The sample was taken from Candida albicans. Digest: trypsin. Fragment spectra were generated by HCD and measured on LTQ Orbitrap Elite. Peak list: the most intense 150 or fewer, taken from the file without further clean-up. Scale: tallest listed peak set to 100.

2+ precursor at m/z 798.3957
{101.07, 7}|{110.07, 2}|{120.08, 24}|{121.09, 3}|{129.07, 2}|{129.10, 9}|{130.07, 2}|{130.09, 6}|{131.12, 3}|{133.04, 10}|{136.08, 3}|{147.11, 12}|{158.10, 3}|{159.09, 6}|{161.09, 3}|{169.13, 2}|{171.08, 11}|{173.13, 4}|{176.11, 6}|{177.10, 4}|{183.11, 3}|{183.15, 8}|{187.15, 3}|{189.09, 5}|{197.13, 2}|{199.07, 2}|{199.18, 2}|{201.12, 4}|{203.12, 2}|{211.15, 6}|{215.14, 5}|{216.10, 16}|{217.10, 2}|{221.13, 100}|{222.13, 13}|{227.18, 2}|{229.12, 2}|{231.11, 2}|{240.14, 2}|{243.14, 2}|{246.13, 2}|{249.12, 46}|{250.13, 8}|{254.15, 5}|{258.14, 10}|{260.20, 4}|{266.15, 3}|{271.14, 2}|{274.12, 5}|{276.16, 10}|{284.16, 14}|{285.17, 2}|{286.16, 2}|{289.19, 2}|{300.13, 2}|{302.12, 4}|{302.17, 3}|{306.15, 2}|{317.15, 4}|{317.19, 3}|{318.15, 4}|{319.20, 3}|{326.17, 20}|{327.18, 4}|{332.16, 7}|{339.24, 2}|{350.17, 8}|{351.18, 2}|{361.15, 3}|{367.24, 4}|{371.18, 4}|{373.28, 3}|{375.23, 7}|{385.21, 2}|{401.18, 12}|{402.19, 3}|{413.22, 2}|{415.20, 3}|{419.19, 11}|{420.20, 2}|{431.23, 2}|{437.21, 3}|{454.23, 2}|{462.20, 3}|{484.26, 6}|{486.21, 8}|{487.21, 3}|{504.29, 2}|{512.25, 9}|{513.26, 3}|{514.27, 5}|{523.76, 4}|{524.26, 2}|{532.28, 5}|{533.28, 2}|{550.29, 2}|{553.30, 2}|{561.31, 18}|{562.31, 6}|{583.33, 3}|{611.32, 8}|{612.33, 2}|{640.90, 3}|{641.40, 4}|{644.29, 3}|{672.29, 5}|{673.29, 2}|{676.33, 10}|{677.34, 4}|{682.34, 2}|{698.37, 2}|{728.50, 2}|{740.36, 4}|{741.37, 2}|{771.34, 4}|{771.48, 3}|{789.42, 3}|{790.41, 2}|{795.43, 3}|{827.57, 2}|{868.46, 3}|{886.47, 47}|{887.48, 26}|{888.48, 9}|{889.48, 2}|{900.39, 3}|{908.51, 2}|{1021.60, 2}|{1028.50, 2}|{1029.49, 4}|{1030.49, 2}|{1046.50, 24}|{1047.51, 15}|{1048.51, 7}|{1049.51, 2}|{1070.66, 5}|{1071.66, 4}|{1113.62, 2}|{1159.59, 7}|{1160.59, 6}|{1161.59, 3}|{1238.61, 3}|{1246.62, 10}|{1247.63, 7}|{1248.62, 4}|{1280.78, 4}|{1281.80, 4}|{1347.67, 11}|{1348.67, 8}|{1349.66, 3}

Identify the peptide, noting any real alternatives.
{"TFTSLC[Carbamidomethyl]PLDWVEK": "99%"}

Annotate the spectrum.
ion	m/z
imm F	120.08
imm F M+1	121.09
y1-H2O	129.10
y1-NH3	130.09
imm C(cam)	133.04
y1	147.11
imm W	159.09
int TS-CO	161.09
int TS-H2O	171.08
int SL-CO	173.13
int SL-H2O	183.11
int PL-CO	183.15
int TS	189.09
int SL	201.12
int PL	211.15
a2	221.13
a2 M+1	222.13
int LD	229.12
b2-H2O	231.11
int LC[Carbamidomethyl]-CO	246.13
b2	249.12
b2 M+1	250.13
y2-H2O	258.14
int LC[Carbamidomethyl]	274.12
y2	276.16
int TSL-H2O	284.16
int TSL-H2O M+1	285.17
int WV	286.16
int DW	302.12
int TSL	302.17
int PLD	326.17
int PLD M+1	327.18
b3-H2O	332.16
b3	350.17
b3 M+1	351.18
int SLC[Carbamidomethyl]	361.15
int LC[Carbamidomethyl]P	371.18
y3	375.23
int DWV	401.18
int DWV M+1	402.19
int LDW	415.20
b4-H2O	419.19
b4-H2O M+1	420.20
b4	437.21
int TSLC[Carbamidomethyl]	462.20
int LC[Carbamidomethyl]PL	484.26
int C[Carbamidomethyl]PLD	486.21
int C[Carbamidomethyl]PLD M+1	487.21
int PLDW	512.25
int PLDW M+1	513.26
int LDWV	514.27
y8 2+	523.76
y8 2+ M+1	524.26
b5-H2O	532.28
b5-H2O M+1	533.28
b5	550.29
y4	561.31
y4 M+1	562.31
int PLDWV	611.32
int PLDWV M+1	612.33
y5	676.33
y5 M+1	677.34
int PLDWVE	740.36
int PLDWVE M+1	741.37
y6	789.42
y7-H2O	868.46
y7	886.47
y7 M+1	887.48
y7 M+2	888.48
y7 M+3	889.48
y8-H2O	1028.50
y8-NH3	1029.49
y8-NH3 M+1	1030.49
y8	1046.50
y8 M+1	1047.51
y8 M+2	1048.51
y9	1159.59
y9 M+1	1160.59
y9 M+2	1161.59
y10	1246.62
y10 M+1	1247.63
y11	1347.67
y11 M+1	1348.67
y11 M+2	1349.66

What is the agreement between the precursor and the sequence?
Expected m/z 798.3923; deviation +4.2 ppm.

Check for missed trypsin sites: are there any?
Zero.